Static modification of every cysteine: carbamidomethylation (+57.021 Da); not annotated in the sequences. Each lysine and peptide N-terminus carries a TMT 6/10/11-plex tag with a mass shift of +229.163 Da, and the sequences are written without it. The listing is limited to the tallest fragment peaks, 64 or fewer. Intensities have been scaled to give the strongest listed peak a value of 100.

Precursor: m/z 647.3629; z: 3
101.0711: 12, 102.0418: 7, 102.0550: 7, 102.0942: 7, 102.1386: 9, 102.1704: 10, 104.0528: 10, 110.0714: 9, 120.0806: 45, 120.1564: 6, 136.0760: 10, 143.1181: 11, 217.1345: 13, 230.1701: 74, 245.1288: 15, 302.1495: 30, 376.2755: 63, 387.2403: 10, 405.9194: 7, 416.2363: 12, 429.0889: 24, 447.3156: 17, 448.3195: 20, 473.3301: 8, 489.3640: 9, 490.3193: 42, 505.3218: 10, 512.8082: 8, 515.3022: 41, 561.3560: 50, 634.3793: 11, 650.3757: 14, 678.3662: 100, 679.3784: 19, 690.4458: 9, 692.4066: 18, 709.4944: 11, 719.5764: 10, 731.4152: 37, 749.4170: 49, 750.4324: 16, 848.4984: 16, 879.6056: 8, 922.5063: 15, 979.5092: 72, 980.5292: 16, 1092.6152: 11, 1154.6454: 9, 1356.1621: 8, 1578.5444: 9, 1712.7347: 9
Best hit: GEVYPFGIVGMANK (confident, 99%)
PTMs: only the fixed ones
Elemental formula: C84[13C]8H144N18[15N]2O23S
Peak labels: 678.37 [b4] | 230.17 [whole tag] | 979.51 [b7] | 376.28 [y1] | 561.36 [y3] | 749.42 [y5] | 120.08 [immonium F] | 490.32 [y2] | 515.30 [b3] | 302.15 [int. PFG] | 245.13 [int. PF] | 650.38 [a4] | 217.13 [int. PF-28] | 416.24 [b2] | 104.05 [immonium M] | 136.08 [immonium Y] | 102.06 [immonium E]

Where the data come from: The specimen is from Rattus norvegicus. Conditions of this sample: strain: INS-1E; material: cell lysate; medium: Krebs-Ringer bicarbonate HEPES buffer; multiplexed conditions: high glucose 16.7 mM and low glucose 2.5 mM at 5, 30 and 60 min. Digestion of the proteins employed trypsin. Data were collected on LTQ Orbitrap Elite.